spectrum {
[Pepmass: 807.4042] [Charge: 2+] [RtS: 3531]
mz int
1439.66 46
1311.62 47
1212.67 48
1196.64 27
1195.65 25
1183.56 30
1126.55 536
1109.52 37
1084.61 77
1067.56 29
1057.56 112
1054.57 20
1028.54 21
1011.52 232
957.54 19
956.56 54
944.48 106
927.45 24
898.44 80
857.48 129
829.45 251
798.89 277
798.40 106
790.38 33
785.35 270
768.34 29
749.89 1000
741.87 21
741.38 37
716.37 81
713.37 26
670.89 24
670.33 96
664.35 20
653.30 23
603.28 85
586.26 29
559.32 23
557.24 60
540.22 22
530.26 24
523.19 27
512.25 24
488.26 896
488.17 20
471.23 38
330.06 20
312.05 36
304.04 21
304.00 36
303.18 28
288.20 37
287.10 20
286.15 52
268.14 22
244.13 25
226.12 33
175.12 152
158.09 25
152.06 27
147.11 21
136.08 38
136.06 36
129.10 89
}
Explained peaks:
y1 +R 175.12
y2 +Q 303.18
y4 +GQ 488.26
y5 +D 603.28
y6 +I 716.37
y7 +I 829.45
y8 +D 944.48
y9 +L 1057.56
y13++ 749.89
b3 +DGN 287.10
b5 +NR 557.24
b6 +L 670.33
b7 +D 785.35
b8 +I 898.44
b9 +I 1011.52
b10 +D 1126.55
b11 +G 1183.56
b12 +Q 1311.62
y1-NH3 158.09
y2-NH3 286.15
y4-NH3 471.23
y5-NH3 586.26
y8-NH3 927.45
y10-H2O 1195.65
y10-NH3 1196.64
y13-NH3++ 741.38
b5-NH3 540.22
b6-NH3 653.30
b10-NH3 1109.52
parent-H2O++ 798.40
parent-NH3++ 798.89
What it could be:
1. DGNNRLDIIDGQQR [99%]
Precursor mass error: +1.3 ppm
Share of listed intensity explained: 81%
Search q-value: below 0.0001
Source protein: DUF262 domain-containing protein (HCBAA847_0288, A0AAI8ML04)
Residues: 61-74
Organism: Helicobacter cinaedi
Neutral mass: 1612.794 Da
Order not fixed by the main ion series: G2-N3, N4-R5
Probably co-isolated: GTDKQQVGQIAAEIR, charge 2, m/z 807.44; its peaks: y2 288.20, b5 530.26, y5 559.32, y8 857.48, y10 1084.61, y11 1212.67

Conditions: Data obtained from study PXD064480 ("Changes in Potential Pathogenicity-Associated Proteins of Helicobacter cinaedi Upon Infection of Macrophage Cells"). The sample was sourced from Helicobacter cinaedi CCUG 18818 = ATCC BAA-847. Sample conditions: strain: ATCC BAA-847. Digestion: trypsin. What were the spectra measured on? Q Exactive HF.